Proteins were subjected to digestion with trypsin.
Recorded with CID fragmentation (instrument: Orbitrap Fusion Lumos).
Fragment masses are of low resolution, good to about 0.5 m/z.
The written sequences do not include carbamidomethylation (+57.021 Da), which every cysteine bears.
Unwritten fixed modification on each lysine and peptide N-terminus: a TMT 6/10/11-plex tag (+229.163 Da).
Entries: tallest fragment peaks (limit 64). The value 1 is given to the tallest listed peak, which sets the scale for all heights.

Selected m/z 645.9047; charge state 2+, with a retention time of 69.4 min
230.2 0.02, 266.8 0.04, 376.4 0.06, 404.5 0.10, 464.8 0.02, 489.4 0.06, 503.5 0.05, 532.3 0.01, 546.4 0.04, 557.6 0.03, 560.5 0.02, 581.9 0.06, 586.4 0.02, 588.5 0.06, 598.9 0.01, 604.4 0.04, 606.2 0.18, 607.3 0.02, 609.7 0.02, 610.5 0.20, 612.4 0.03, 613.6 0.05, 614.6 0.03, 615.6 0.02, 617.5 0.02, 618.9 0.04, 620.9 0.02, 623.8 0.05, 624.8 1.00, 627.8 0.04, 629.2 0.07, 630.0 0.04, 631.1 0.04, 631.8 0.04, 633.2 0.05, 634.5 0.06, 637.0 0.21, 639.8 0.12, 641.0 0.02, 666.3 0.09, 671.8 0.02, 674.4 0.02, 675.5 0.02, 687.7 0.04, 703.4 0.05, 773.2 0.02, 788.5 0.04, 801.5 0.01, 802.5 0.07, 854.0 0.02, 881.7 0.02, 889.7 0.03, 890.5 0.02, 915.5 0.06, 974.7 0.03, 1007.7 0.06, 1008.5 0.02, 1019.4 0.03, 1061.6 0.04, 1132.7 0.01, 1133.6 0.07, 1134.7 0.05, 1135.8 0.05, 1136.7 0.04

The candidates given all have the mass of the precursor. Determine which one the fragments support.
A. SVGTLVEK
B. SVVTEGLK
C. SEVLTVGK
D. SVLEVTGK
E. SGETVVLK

Best fit: E

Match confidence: high
Identified fragments: 376.4 y1, 489.4 y2, 588.5 y3, 604.4 b4, 637.0 p-18^2+, 687.7 y4, 703.4 b5, 788.5 y5, 802.5 b6, 915.5 b7, 974.7 y7